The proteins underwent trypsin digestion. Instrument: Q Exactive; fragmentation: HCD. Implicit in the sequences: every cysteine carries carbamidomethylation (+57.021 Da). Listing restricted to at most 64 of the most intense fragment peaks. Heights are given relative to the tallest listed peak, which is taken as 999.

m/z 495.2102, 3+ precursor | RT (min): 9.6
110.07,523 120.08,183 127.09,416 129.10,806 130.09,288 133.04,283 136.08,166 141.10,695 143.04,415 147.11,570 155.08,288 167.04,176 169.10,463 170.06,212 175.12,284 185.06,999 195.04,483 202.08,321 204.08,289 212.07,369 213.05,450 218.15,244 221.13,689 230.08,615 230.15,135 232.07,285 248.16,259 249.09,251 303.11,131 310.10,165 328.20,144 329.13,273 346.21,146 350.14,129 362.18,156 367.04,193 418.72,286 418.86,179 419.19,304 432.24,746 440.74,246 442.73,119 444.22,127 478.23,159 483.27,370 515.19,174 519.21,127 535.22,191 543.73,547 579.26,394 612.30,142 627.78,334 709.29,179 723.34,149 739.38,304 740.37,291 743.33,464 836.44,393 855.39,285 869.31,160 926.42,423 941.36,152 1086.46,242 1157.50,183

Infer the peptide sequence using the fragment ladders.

The uncharged mass of the precursor at m/z 495.2102 (3+) is 1482.609 Da.

The y series goes from the C-terminus, and its starting value is water plus a proton (19.018):
y1 147.11: +128.09 = K
y2 218.15: +71.04 = A
y3 346.21: +128.06 = Q
y4 483.27: +137.06 = H
y5 612.30: +129.03 = E
y6 740.37: +128.07 = Q
y7 855.39: +115.02 = D
y8 926.42: +71.03 = A
y9 1086.46: +160.04 = C(+57.02)
y10 1157.50: +71.04 = A
MH+ - last y ion: 326.12 = possibly Y + Y

Putting the steps together: [326.12 Da]ACADQEHQAK. This is not a full sequence.

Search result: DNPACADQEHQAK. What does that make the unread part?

DNP accounts for the 326.12 gap (calc. 326.123).
The peptide's calculated mass is 1482.616 Da.

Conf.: high, 90%
Peak annotations: 110.07: immonium H | 129.10: y1-H2O | 130.09: y1-NH3 | 133.04: immonium C(cam) | 147.11: y1 | 202.08: a2 | 212.07: b2-H2O | 213.05: b2-NH3 | 218.15: y2 | 230.08: b2 | 303.11: int(ACA) | 310.10: b3-NH3 | 328.20: y3-H2O | 329.13: int(PAC) | 346.21: y3 | 362.18: y6-NH3²⁺ | 418.86: y11³⁺ | 419.19: y7-H2O²⁺ | 483.27: y4 | 515.19: int(PACAD) | 535.22: y9-NH3²⁺ | 543.73: y9²⁺ | 579.26: y10²⁺ | 612.30: y5 | 627.78: y11²⁺ | 723.34: y6-NH3 | 740.37: y6 | 855.39: y7 | 926.42: y8 | 1086.46: y9 | 1157.50: y10